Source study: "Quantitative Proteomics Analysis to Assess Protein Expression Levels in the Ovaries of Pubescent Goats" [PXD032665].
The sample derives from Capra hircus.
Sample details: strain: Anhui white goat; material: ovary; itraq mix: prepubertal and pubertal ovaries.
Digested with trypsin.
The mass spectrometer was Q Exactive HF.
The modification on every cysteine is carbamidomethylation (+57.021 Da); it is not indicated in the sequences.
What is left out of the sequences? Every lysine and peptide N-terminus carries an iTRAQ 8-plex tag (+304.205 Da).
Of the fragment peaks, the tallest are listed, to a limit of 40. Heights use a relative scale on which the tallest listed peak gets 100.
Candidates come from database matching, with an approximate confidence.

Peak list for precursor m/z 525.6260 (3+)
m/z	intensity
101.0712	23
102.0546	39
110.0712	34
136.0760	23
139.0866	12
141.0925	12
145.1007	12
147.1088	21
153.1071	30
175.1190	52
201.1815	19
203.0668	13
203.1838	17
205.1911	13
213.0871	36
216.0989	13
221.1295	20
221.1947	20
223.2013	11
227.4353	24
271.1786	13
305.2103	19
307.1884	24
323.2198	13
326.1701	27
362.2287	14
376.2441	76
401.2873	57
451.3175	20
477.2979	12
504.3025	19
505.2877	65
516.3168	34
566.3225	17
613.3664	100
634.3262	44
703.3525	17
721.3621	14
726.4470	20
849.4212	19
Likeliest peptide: AEESQLPDILR (almost certain, 99%)
Molecular formula: C61[13C]7H115N18[15N]O23
Monoisotopic mass: 1573.8618 Da
Precursor mass error: -3.6 ppm
Bond coverage: 9 of 10
Source protein: Prolyl 3-hydroxylase OGFOD1 (OGFOD1, A0A8C2RJ02)
Order not shown by the fragments: none
Annotated peaks: y1 +R at 175.1190; y3 +IL at 401.2873; y4 +D at 516.3168; y5 +P at 613.3664; y5^2+ at 307.1884; y6 +L at 726.4470; b1 +A at 376.2441; b2 +E at 505.2877; b3 +E at 634.3262; b4 +S at 721.3621; b5 +Q at 849.4212; y2-NH3 at 271.1786; b4-H2O at 703.3525; a2 at 477.2979; int PD at 213.0871; int SQ at 216.0989; int LPD at 326.1701; immonium Q at 101.0712; immonium E at 102.0546; tag ion at 305.2103